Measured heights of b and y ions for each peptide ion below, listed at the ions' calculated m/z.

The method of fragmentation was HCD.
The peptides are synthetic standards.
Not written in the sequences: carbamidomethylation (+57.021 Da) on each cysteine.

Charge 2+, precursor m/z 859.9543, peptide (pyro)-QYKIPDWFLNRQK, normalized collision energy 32
403.198 17 b3
431.272 2 y3
496.277 2 y7²⁺
516.282 66 b4
545.315 4 y4
602.317 11 y9²⁺
613.334 1 b5
658.399 5 y5
658.859 4 y10²⁺
722.907 1 y11²⁺
728.361 3 b6
805.468 8 y6
991.547 27 y7
1106.574 4 y8
1203.627 100 y9
1316.711 4 y10

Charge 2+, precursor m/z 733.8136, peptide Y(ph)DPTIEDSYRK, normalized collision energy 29
506.259 1 y8²⁺
553.309 6 y4
554.785 100 y9²⁺
557.164 4 b4
612.299 5 y10²⁺
668.336 6 y5
797.379 20 y6
910.463 13 y7
1011.511 5 y8
1108.563 6 y9

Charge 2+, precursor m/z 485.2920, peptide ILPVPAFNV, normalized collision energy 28
118.086 32 y1
227.175 62 b2
232.129 28 y2
324.228 15 b3
379.198 13 y3
423.297 10 b4
547.287 100 y5
591.386 11 b6
738.455 10 b7
743.409 39 y7

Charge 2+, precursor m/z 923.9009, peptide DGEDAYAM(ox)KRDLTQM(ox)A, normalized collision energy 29
173.056 12 b2
237.090 63 y2
302.098 49 b3
365.149 28 y3
417.125 59 b4
466.197 28 y4
488.162 85 b5
579.281 12 y5
598.792 16 y10²⁺
634.764 4 b11²⁺
651.226 29 b6
680.323 31 y11²⁺
715.842 90 y12²⁺
722.263 19 b7
773.355 32 y13²⁺
805.859 50 b14²⁺
837.877 7 y14²⁺
850.409 38 y7
866.387 100 y15²⁺
879.377 25 b15²⁺
978.504 29 y8
1125.539 22 y9
1153.494 9 b10
1196.576 35 y10
1268.521 10 b11
1359.640 12 y11
1381.605 7 b12

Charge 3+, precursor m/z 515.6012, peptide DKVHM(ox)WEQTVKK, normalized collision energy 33
147.113 100 y1
240.632 7 b4²⁺
244.129 21 b2
275.208 25 y2
302.195 4 y5²⁺
314.150 12 b5²⁺
343.198 11 b3
374.276 5 y3
407.189 7 b6²⁺
459.756 5 y7²⁺
471.711 16 b7²⁺
475.324 23 y4
480.257 30 b4
533.273 14 y8²⁺
535.740 11 b8²⁺
586.264 11 b9²⁺
601.803 27 y9²⁺
603.382 23 y5
627.292 11 b5
635.798 4 b10²⁺
651.337 30 y10²⁺
715.385 2 y11²⁺
732.425 14 y6
813.371 7 b6
918.504 9 y7
942.414 4 b7
1065.540 4 y8